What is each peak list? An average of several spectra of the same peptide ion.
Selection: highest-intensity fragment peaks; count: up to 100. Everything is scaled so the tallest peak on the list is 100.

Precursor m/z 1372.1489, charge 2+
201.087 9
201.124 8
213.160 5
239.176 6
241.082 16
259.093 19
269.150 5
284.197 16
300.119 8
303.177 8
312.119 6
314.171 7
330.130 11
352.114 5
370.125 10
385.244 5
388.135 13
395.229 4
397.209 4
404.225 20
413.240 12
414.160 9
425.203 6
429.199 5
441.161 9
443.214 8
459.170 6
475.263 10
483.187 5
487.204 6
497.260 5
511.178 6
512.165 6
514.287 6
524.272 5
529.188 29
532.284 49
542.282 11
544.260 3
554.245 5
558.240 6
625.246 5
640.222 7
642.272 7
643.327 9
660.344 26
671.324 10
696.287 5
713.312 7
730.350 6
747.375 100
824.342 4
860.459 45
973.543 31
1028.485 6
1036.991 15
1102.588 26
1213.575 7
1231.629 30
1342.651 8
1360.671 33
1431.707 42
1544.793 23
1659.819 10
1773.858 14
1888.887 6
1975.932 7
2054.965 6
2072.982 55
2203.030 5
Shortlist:
1. ALVEEEPSDNDLAEEELLSQGATQR	confident
PTMs: none
Chemical formula: C113H183N31O48
Bonds covered: 21 of 24
Order taken from the database: A1-V3, Q24-R25
Marked peaks:
m/z 201.087: internal-AE
m/z 201.124: internal-LS
m/z 213.160: internal-LV
m/z 241.082: internal-EE-H2O
m/z 259.093: internal-EE
m/z 284.197: b3
m/z 300.119: internal-PSD
m/z 303.177: y2
m/z 312.119: internal-AEE-H2O
m/z 314.171: internal-LAE
m/z 330.130: internal-AEE
m/z 370.125: internal-EEE-H2O
m/z 385.244: a4
m/z 388.135: internal-EEE
m/z 395.229: b4-H2O
m/z 404.225: y3
m/z 413.240: b4
m/z 414.160: internal-PSDN
m/z 429.199: internal-DLAE
m/z 443.214: internal-LAEE
m/z 459.170: internal-AEEE
m/z 475.263: y4
m/z 487.204: internal-VEEE
m/z 514.287: a5
m/z 524.272: b5-H2O
m/z 529.188: internal-PSDND
m/z 532.284: y5
m/z 542.282: b5
m/z 642.272: internal-PSDNDL
m/z 643.327: a6
m/z 660.344: y6
m/z 671.324: b6
m/z 730.350: y7-NH3
m/z 747.375: y7
m/z 860.459: y8
m/z 973.543: y9
m/z 1028.485: y19-NH3^2+
m/z 1036.991: y19^2+
m/z 1102.588: y10
m/z 1231.629: y11
m/z 1342.651: y12-H2O
m/z 1360.671: y12
m/z 1431.707: y13
m/z 1544.793: y14
m/z 1659.819: y15
m/z 1773.858: y16
m/z 1888.887: y17
m/z 1975.932: y18
m/z 2054.965: y19-H2O
m/z 2072.982: y19

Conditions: Organism: Escherichia coli. Dissociation method: HCD.